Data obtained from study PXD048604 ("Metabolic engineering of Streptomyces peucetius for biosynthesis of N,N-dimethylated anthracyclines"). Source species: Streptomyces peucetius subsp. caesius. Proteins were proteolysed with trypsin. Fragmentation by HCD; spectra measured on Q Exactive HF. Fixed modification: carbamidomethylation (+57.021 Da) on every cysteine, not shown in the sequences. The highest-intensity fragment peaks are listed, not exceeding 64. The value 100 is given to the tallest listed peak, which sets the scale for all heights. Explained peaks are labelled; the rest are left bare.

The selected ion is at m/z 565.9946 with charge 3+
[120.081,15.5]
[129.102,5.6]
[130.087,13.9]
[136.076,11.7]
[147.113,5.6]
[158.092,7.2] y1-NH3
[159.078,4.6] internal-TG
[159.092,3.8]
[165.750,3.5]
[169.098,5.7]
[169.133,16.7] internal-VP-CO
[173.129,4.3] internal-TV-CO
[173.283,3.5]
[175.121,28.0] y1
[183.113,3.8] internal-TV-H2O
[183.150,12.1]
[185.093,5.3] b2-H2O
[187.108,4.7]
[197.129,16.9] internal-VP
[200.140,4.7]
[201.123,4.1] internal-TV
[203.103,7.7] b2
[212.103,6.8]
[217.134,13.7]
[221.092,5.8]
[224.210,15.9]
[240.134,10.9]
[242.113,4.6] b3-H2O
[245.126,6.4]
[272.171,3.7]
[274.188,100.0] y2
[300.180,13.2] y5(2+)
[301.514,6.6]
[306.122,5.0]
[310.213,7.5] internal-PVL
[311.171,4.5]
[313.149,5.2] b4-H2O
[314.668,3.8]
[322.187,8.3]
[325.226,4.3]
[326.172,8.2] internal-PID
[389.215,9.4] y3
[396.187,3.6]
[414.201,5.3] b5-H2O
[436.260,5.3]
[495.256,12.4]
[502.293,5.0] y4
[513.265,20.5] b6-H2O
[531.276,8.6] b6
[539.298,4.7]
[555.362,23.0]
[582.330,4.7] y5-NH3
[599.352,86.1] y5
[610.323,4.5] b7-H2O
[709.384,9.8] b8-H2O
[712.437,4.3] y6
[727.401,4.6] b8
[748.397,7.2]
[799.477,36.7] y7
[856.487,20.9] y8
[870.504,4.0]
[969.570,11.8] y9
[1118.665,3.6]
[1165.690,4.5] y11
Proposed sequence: TTGATVPVLGSIPIDVR (confidence 99%)
PTMs: none | Calculated monoisotopic mass: 1694.9567 Da | Mass error: +3.1 ppm | Cleavages seen: 11 of 16 | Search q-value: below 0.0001 | Source protein: Iron-sulfur cluster carrier protein (OGH68_24060, A0ABY6IE63) | Residues: 310-326 | Measured neutral mass: 1694.962 Da